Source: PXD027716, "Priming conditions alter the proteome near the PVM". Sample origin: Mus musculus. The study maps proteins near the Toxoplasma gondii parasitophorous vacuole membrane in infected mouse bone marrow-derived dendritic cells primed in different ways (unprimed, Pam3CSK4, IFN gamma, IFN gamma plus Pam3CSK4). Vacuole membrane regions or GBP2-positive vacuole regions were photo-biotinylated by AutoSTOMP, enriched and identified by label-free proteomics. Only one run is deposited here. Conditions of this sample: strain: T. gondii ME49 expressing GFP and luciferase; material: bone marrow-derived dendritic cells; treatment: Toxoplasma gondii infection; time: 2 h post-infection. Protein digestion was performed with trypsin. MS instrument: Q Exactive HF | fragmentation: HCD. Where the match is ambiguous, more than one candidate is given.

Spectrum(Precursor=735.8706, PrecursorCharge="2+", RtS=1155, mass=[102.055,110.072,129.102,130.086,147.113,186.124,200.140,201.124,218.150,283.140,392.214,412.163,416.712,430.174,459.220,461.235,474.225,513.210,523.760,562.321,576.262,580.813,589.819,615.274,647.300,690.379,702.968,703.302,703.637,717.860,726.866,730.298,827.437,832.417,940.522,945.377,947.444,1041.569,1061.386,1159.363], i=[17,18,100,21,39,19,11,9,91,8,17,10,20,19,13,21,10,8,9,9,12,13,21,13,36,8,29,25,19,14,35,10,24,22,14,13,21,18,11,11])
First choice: EYHTLHQAVSSAK
ID confidence: high, 99%
Other contenders: nothing close
Formula: C64H99N19O21 | Backbone bonds with an ion: 9 of 12 | Species: Mus musculus | Precursor neutral mass: 1469.727 Da | Residues the ladder does not order: E1-Y2, A8-V9
Assigned peaks:
mz,ion
147.113,y1
218.150,y2
392.214,y4
562.321,y6
690.379,y7
827.437,y8
940.522,y9
1041.569,y10
589.819,y11²⁺
430.174,b3
129.102,y1-H2O
130.086,y1-NH3
200.140,y2-H2O
201.124,y2-NH3
580.813,y11-H2O²⁺
412.163,b3-H2O
513.210,b4-H2O
102.055,a1
726.866,parent-H2O²⁺
110.072,Imm-H